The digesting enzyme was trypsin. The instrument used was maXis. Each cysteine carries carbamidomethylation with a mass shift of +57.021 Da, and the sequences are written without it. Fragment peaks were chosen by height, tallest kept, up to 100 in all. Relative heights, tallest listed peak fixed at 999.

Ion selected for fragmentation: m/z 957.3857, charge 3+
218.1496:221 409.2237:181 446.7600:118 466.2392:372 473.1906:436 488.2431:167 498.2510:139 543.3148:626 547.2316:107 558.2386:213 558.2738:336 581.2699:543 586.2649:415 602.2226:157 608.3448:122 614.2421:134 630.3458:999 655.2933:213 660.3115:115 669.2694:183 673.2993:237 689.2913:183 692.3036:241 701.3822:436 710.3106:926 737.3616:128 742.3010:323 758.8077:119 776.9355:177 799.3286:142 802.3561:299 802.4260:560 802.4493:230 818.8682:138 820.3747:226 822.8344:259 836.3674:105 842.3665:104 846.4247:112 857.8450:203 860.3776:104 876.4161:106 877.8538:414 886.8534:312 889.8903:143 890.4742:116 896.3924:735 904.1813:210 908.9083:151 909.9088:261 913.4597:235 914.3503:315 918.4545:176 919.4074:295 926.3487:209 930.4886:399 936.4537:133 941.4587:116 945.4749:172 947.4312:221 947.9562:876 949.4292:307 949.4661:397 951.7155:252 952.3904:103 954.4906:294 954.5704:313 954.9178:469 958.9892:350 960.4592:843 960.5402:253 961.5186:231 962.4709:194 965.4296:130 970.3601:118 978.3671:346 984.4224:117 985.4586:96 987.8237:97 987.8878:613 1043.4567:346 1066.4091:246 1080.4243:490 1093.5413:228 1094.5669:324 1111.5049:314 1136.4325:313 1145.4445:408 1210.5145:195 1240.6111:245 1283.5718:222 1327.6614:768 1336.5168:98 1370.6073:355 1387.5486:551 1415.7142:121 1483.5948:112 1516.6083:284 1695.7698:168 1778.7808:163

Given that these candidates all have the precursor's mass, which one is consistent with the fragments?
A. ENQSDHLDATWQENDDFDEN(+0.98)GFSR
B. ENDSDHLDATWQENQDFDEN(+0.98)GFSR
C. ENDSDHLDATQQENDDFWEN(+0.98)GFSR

Option C, ENDSDHLDATQQENDDFWEN(+0.98)GFSR.

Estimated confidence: 0.99
Marked peaks:
409.2237  y3
466.2392  y4
581.2699  y5
669.2694  b12-NH3 2+
692.3036  y6-H2O
710.3106  y6
742.3010  b13 2+
758.8077  y12 2+
799.3286  b14 2+
822.8344  y13 2+
877.8538  y14-H2O 2+
886.8534  y14 2+
896.3924  y7
914.3503  b16 2+
926.3487  b8
951.7155  precursor-NH3 3+
987.8878  b17 2+
1043.4567  y8
1080.4243  b10-H2O
1136.4325  b19-H2O 2+
1145.4445  b19 2+
1387.5486  y11
1483.5948  b13
1516.6083  y12